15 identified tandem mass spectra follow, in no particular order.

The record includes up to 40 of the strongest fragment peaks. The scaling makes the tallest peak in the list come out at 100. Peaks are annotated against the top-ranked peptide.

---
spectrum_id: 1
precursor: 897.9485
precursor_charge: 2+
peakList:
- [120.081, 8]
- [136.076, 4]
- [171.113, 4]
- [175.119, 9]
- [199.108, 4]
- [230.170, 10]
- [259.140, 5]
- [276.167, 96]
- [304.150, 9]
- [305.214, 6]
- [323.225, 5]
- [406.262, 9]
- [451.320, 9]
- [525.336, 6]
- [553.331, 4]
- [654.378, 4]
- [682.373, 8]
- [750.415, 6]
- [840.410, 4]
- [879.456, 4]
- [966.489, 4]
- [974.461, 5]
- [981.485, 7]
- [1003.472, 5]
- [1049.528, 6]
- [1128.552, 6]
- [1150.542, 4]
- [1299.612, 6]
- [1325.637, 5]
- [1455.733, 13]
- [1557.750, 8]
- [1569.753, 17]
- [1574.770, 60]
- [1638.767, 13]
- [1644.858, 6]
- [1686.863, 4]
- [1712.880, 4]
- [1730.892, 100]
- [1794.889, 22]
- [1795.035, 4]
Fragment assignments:
ion	m/z
imm F	120.081
y1	175.119
y2-NH3	259.140
y2	276.167
whole tag	305.214
b1	406.262
a2	525.336
b2	553.331
a3	654.378
b3	682.373
y6	750.415
y7	879.456
y8	966.489
b6-CH4SO	981.485
y9-CH4SO	1049.528
b7-CH4SO	1128.552
y11-CH4SO	1325.637
b10-CH4SO	1455.733
parent	1794.889
Best match: (tmtpro)-TFEM(ox)SEFIVDTR - 0.99
Formula: C73[13C]7H124N16[15N]2O26S | Backbone bonds with an ion: 8 of 11 | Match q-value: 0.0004

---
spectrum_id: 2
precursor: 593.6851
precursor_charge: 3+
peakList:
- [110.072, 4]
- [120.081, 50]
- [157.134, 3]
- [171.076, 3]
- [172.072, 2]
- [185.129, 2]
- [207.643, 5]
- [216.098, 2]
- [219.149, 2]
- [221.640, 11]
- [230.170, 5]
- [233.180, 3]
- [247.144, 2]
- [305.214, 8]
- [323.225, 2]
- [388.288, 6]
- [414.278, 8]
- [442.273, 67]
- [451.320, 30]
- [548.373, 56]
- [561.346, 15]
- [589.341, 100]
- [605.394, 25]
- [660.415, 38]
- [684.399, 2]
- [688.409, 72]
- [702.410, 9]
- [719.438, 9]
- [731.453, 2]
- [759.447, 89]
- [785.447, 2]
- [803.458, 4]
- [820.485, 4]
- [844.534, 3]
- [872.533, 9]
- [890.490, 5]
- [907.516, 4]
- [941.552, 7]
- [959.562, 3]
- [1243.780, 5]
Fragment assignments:
ion	m/z
imm H	110.072
imm F	120.081
int(AL-CO)	157.134
int(NG)	172.072
int(AL)	185.129
int(TN)	216.098
int(FV-CO)	219.149
b1^2	221.640
int(FV)	247.144
whole tag	305.214
a1	414.278
b1	442.273
y1	451.320
y2	548.373
a2	561.346
b2	589.341
y3	605.394
a3	660.415
b3	688.409
y4-NH3	702.410
y4	719.438
a4	731.453
b4	759.447
y5-NH3	803.458
y5	820.485
a5	844.534
b5	872.533
y6-NH3	890.490
y6	907.516
b6-H2O	941.552
b6	959.562
Best match: (tmtpro)-HFVALSTNGPK(tmtpro) - 0.99
Formula: C69[13C]14H133N17[15N]4O21 | Backbone bonds with an ion: 10 of 10 | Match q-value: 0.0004

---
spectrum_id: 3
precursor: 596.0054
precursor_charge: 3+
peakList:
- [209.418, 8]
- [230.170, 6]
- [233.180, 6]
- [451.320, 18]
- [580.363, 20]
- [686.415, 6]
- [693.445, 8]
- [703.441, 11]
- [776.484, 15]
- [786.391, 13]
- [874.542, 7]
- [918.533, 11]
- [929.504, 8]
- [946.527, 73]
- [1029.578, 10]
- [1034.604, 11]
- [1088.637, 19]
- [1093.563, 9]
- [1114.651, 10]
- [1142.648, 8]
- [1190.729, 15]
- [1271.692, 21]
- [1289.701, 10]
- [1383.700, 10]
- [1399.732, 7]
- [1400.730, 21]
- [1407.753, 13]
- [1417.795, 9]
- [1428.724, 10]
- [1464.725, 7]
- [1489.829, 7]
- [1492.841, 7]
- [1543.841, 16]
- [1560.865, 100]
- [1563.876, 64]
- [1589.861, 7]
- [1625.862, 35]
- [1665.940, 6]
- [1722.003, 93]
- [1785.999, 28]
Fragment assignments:
ion	m/z
y1	451.320
y2	580.363
b3-NH3	686.415
y3	693.445
b3	703.441
y4-CH4SO	776.484
a5	918.533
b5-NH3	929.504
b5	946.527
b6	1093.563
b7-CH4SO	1142.648
b8-CH4SO	1271.692
parent	1785.999
Best match: (tmtpro)-RIEQDM(ox)IEK(tmtpro) - 0.99
Formula: C64[13C]14H134N16[15N]4O24S | Backbone bonds with an ion: 5 of 8 | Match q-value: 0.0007

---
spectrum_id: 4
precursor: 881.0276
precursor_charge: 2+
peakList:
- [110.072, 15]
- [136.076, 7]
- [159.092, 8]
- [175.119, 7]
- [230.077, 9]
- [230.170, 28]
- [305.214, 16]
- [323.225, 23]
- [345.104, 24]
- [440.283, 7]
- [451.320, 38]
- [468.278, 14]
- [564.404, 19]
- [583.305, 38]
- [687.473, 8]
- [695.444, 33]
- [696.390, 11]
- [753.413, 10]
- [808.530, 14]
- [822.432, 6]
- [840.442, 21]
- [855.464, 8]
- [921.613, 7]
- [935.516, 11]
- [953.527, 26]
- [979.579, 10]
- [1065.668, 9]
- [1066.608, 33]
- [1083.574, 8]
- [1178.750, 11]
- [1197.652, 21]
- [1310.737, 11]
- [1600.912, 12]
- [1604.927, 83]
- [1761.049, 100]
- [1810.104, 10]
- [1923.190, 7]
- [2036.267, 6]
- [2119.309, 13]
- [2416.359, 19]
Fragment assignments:
ion	m/z
imm Y	136.076
whole tag	305.214
a1	440.283
y1	451.320
b1	468.278
y2	564.404
b2	583.305
y3	695.444
b3	696.390
b4	753.413
y4	808.530
b5-H2O	822.432
b5	840.442
y5	921.613
b6-H2O	935.516
b6	953.527
y7	1065.668
b7	1066.608
y8	1178.750
b8	1197.652
b9	1310.737
parent	1761.049
Best match: (tmtpro)-YDLGSLIMLK(tmtpro) - 0.99
Formula: C69[13C]14H139N13[15N]4O21S | Backbone bonds with an ion: 9 of 9 | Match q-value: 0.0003

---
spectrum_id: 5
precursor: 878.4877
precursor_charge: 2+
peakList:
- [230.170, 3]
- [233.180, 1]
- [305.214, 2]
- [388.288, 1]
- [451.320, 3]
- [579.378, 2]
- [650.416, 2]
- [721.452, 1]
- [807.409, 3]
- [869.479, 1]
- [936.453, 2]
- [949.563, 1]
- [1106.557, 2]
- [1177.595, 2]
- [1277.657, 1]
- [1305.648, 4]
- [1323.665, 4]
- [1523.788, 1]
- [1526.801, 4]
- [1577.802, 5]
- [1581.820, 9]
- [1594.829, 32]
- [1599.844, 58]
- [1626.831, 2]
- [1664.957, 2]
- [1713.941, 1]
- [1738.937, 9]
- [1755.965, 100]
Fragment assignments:
ion	m/z
whole tag	305.214
y1	451.320
y2	579.378
y3	650.416
y4	721.452
b4	807.409
parent-H2O^2	869.479
b5	936.453
y6	949.563
b7	1106.557
b8	1177.595
a9	1277.657
b9	1305.648
parent	1755.965
Best match: (tmtpro)-AC(cam)RDEVAAQK(tmtpro) - 0.90
Formula: C61[13C]14H128N18[15N]4O23S | Backbone bonds with an ion: 6 of 9 | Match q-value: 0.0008

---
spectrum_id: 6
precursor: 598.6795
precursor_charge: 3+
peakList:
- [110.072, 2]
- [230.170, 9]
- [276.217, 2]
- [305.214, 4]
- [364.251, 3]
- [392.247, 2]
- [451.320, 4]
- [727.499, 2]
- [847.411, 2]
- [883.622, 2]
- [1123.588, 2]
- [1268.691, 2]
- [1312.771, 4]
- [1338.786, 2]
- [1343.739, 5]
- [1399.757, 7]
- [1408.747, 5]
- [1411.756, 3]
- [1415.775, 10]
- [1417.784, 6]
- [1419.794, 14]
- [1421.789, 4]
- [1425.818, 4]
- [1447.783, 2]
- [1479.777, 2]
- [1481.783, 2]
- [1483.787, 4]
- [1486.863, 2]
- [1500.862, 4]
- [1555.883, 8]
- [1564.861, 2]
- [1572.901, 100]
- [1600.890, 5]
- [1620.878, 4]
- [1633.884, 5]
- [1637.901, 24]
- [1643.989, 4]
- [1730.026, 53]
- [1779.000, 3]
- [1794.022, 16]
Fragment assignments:
ion	m/z
whole tag	305.214
a1	364.251
b1	392.247
y1	451.320
b5-CH4SO	847.411
y2	883.622
y6-CH4SO	1338.786
parent	1794.022
Best match: (tmtpro)-SM(ox)ENEK(tmtpro)K(tmtpro) - 0.90
Formula: C58[13C]21H135N13[15N]6O24S | Backbone bonds with an ion: 3 of 6 | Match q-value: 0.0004

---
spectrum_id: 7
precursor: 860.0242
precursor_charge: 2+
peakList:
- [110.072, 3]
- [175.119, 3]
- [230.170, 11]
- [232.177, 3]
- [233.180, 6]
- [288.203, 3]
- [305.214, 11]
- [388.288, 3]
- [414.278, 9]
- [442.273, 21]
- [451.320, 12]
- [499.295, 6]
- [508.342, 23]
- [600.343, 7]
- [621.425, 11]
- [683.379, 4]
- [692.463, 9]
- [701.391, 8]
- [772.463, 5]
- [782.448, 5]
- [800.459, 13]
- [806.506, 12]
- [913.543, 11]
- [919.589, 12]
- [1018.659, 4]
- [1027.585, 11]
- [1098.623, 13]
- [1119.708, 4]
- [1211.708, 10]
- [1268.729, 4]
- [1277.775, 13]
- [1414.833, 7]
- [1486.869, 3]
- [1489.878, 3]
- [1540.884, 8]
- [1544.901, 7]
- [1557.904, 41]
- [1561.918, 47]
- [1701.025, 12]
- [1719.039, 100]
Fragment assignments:
ion	m/z
imm H	110.072
whole tag	305.214
a1	414.278
b1	442.273
y1	451.320
b2	499.295
y2	508.342
b3	600.343
y3	621.425
b4-H2O	683.379
y4	692.463
b4	701.391
a5	772.463
b5-H2O	782.448
b5	800.459
y5	806.506
b6	913.543
y6	919.589
y7	1018.659
b7	1027.585
b8	1098.623
y8	1119.708
b9	1211.708
b10	1268.729
y10	1277.775
parent	1719.039
Best match: (tmtpro)-HGTTVLNALGK(tmtpro) - 0.99
Formula: C64[13C]14H133N17[15N]4O21 | Backbone bonds with an ion: 10 of 10 | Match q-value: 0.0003

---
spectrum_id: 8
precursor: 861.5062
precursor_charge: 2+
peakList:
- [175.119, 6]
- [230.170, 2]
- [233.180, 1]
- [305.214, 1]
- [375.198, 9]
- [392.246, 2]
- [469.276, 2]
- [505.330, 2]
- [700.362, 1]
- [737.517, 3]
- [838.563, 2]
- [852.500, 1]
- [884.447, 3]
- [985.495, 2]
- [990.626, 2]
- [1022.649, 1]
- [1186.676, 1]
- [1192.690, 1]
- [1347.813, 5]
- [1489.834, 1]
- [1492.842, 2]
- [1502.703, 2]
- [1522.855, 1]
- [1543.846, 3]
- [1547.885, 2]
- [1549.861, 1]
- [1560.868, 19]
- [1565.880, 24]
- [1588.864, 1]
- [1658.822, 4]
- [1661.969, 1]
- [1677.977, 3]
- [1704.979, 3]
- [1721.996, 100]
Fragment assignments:
ion	m/z
y1	175.119
whole tag	305.214
y3	375.198
y6	700.362
b1	737.517
b2	838.563
parent-H2O^2	852.500
y8	884.447
y9	985.495
b4	1022.649
b7	1347.813
b9	1547.885
parent	1721.996
Best match: (tmtpro)-K(tmtpro)TPSPLDAER - 0.99
Formula: C63[13C]14H130N16[15N]4O23 | Backbone bonds with an ion: 5 of 9 | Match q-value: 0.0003

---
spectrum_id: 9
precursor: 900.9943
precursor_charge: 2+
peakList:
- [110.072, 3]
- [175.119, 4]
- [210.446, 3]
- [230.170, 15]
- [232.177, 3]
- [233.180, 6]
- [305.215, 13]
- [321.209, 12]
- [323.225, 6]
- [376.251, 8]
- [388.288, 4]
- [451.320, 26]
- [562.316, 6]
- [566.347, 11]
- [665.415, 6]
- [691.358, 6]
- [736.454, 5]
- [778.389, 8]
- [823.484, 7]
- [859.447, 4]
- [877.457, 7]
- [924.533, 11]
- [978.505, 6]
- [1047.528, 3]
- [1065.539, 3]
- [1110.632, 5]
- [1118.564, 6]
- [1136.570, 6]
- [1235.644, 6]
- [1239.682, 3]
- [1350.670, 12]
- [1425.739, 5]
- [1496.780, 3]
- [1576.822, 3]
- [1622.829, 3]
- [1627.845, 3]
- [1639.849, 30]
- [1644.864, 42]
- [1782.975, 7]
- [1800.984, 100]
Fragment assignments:
ion	m/z
whole tag	305.215
b1	376.251
y1	451.320
b3	562.316
y2	566.347
y3	665.415
b4	691.358
y4	736.454
b5	778.389
y5	823.484
b6-H2O	859.447
b6	877.457
y6	924.533
b7	978.505
b8-H2O	1047.528
b8	1065.539
y8	1110.632
b9-H2O	1118.564
b9	1136.570
b10	1235.644
y9	1239.682
b11	1350.670
y11	1425.739
parent	1800.984
Best match: (tmtpro)-AGEESVTSAVDK(tmtpro) - 0.99
Formula: C64[13C]14H131N15[15N]4O28 | Backbone bonds with an ion: 10 of 11 | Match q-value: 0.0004

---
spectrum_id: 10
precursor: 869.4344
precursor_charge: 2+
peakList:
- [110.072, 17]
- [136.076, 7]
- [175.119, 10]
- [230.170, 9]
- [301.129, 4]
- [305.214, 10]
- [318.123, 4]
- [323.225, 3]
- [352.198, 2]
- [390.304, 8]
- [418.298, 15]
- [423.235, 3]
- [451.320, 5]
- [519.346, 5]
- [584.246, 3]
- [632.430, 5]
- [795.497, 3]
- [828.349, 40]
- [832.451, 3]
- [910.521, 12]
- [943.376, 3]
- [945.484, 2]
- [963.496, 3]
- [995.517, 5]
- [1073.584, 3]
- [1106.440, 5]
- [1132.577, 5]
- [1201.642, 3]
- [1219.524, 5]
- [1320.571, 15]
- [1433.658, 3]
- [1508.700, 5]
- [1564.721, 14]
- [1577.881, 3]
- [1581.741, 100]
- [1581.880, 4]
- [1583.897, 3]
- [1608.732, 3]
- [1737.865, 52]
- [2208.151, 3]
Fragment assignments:
ion	m/z
imm Y	136.076
y1	175.119
whole tag	305.214
y2-NH3	318.123
a1	390.304
b1	418.298
b2	519.346
b3	632.430
b4	795.497
y6	828.349
b5	910.521
y7	943.376
b6	1073.584
y8	1106.440
b7	1201.642
y9	1219.524
y10	1320.571
parent	1737.865
Best match: (tmtpro)-ITLYDYQAMC(cam)R - 0.99
Formula: C70[13C]7H121N17[15N]2O22S2 | Backbone bonds with an ion: 8 of 10 | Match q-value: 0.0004

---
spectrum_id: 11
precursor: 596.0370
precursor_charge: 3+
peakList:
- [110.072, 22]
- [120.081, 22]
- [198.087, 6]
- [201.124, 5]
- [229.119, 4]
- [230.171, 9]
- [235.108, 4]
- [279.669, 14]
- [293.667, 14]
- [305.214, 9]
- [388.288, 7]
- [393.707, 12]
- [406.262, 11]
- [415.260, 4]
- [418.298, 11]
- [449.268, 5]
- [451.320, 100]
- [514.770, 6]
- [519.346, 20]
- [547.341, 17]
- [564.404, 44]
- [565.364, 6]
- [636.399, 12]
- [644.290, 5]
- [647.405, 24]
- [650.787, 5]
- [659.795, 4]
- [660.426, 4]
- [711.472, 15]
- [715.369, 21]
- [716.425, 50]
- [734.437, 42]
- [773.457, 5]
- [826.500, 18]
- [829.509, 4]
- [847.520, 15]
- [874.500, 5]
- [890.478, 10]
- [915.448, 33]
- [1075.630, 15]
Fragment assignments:
ion	m/z
imm F	120.081
int(SL)	201.124
int(ID)	229.119
whole tag	305.214
b1	406.262
y1	451.320
b2	519.346
y2	564.404
b3	647.405
y3	711.472
b4-H2O	716.425
b4	734.437
y4	826.500
b5-H2O	829.509
b5	847.520
b7	1075.630
Best match: (tmtpro)-TIQSLIDFIK(tmtpro) - 0.99
Formula: C71[13C]14H142N14[15N]4O22 | Backbone bonds with an ion: 9 of 9 | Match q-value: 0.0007

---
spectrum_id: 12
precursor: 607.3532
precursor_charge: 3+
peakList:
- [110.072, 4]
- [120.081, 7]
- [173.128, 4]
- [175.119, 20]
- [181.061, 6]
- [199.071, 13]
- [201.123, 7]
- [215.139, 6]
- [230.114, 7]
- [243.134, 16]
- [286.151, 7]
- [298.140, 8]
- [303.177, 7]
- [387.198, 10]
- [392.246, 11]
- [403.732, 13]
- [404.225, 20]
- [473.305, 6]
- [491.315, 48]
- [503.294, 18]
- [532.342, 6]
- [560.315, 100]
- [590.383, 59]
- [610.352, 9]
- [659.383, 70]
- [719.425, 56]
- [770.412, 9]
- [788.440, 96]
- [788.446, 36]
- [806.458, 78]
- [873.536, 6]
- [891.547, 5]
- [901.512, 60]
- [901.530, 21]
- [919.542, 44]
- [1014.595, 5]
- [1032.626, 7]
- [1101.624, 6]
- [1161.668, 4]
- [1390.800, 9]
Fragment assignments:
ion	m/z
int(SL-CO)	173.128
y1	175.119
int(SL)	201.123
int(LE-CO)	215.139
int(TQ)	230.114
int(LE)	243.134
y2-NH3	286.151
y2	303.177
y3-NH3	387.198
b1	392.246
y3	404.225
b2-H2O	473.305
b2	491.315
y4	503.294
y5	560.315
b3	590.383
y6	659.383
b4	719.425
y7-H2O	770.412
b5-H2O	788.446
b5	806.458
a6	891.547
y8	901.512
b6-H2O	901.530
b6	919.542
y9	1014.595
b7	1032.626
y10	1101.624
b8	1161.668
Best match: (tmtpro)-SVVESLLEVGVTQR - 0.99
Formula: C73[13C]7H139N19[15N]2O26 | Backbone bonds with an ion: 13 of 13 | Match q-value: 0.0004

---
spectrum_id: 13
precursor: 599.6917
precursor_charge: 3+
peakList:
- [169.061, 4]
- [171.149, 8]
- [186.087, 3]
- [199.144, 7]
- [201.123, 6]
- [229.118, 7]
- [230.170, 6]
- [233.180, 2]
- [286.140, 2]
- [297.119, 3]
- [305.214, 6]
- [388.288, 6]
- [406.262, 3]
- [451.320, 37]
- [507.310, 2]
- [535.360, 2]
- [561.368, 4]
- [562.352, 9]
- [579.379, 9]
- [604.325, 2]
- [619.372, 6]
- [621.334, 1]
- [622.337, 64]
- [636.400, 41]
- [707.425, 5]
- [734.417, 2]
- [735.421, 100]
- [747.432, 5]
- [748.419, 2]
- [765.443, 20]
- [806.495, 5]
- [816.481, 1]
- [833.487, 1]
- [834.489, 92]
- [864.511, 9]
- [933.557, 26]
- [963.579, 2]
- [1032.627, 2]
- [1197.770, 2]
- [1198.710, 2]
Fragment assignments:
ion	m/z
int(VV-CO)	171.149
int(GQ)	186.087
int(VV)	199.144
int(DI-CO)	201.123
int(DI)	229.118
int(VEG)	286.140
whole tag	305.214
b1	406.262
y1	451.320
b2	507.310
y2-H2O	561.368
y2-NH3	562.352
y2	579.379
b3-H2O	604.325
y3-NH3	619.372
b3	622.337
y3	636.400
a4	707.425
b4	735.421
y4-H2O	747.432
y4-NH3	748.419
y4	765.443
a5	806.495
b5-H2O	816.481
b5	834.489
y5	864.511
b6	933.557
y6	963.579
b7	1032.627
Best match: (tmtpro)-TTDIVVVEGQK(tmtpro) - 0.99
Formula: C67[13C]14H139N15[15N]4O25 | Backbone bonds with an ion: 10 of 10 | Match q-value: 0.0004

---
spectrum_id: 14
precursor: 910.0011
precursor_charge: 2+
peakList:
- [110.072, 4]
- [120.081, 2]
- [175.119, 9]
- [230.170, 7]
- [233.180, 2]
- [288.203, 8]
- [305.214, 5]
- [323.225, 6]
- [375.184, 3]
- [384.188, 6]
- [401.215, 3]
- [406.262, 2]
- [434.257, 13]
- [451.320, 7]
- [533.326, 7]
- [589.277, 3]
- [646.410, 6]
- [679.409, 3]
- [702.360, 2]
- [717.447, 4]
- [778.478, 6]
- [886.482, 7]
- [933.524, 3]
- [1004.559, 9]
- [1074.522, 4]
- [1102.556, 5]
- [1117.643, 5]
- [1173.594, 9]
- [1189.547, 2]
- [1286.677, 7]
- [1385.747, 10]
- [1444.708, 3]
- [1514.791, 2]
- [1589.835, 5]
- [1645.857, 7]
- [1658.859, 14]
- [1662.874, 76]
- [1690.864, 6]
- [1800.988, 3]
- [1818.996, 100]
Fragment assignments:
ion	m/z
y1	175.119
whole tag	305.214
y3-NH3	384.188
y3	401.215
a1	406.262
b1	434.257
b2	533.326
y5	589.277
b3	646.410
y6	702.360
b4	717.447
y8	886.482
b6	933.524
b7	1004.559
y10	1102.556
b8	1117.643
y11	1173.594
y12	1286.677
y13	1385.747
parent	1818.996
Best match: (tmtpro)-EVLASEAILGMPER - 0.99
Formula: C73[13C]7H136N18[15N]2O25S | Backbone bonds with an ion: 10 of 13 | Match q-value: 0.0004

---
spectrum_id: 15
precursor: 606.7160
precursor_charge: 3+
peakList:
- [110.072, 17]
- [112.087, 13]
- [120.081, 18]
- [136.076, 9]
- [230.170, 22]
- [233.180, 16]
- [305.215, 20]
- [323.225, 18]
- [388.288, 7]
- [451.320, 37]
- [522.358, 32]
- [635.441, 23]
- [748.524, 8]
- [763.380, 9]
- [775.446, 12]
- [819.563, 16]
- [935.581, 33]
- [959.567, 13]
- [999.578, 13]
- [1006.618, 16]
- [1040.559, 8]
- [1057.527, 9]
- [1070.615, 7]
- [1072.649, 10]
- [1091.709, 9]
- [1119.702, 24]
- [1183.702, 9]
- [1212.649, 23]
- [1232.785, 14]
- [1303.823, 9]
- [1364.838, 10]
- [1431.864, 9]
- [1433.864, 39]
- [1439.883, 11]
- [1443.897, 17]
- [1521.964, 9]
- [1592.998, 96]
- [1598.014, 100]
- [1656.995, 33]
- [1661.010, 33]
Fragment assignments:
ion	m/z
whole tag	305.215
y1	451.320
y2	522.358
y3	635.441
y4	748.524
y5	819.563
b3-CH4SO	935.581
b3	999.578
b4-CH4SO	1006.618
b4	1070.615
b5-CH4SO	1119.702
b5	1183.702
b6-CH4SO	1232.785
b7-CH4SO	1303.823
Best match: (tmtpro)-M(ox)K(tmtpro)DAIIAK(tmtpro) - 0.99
Formula: C63[13C]21H147N13[15N]6O21S | Backbone bonds with an ion: 5 of 7 | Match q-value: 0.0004

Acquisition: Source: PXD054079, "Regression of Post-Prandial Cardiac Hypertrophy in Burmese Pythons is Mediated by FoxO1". The sample is from Python bivittatus. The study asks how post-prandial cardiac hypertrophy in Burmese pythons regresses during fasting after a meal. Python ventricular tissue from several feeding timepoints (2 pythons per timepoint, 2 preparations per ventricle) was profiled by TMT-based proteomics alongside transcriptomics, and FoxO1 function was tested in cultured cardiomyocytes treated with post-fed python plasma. Peptides were generated by digestion with trypsin. Instrument for these spectra: Q Exactive HF-X. Note that fragments of known charge are reported as if singly charged.